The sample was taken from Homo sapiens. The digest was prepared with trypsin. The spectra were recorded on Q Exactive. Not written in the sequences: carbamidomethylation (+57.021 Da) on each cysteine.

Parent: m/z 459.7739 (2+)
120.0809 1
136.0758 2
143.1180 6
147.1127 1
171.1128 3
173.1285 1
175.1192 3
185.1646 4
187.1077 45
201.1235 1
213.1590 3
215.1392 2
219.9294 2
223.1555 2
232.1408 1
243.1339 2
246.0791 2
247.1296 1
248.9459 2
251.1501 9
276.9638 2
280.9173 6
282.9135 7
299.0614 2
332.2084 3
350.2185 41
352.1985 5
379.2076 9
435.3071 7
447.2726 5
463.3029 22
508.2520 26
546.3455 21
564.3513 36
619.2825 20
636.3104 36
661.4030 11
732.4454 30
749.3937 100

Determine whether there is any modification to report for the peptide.
No, there is none to report.

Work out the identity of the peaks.
y2 187.1077, b2 213.1590, b3 350.2185, b4 463.3029, b5 564.3513, b6 661.4030, b7 732.4454, b3-H2O 332.2084, b5-H2O 546.3455, a2 185.1646, a4 435.3071, internal LT 215.1392, internal LH-CO 223.1555, internal LH 251.1501, internal HLT 352.1985

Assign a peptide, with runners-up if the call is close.
- VLHLTPAPA - 99%

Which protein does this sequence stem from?
Perilipin-1 (PLIN1, O60240), residues 364 to 372.

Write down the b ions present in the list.
b2, b3, b4, b5, b6 and b7.

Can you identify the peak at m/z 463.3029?
The m/z 463.3029 peak is b4, meaning the first 4 residues (VLHL), charge 1+.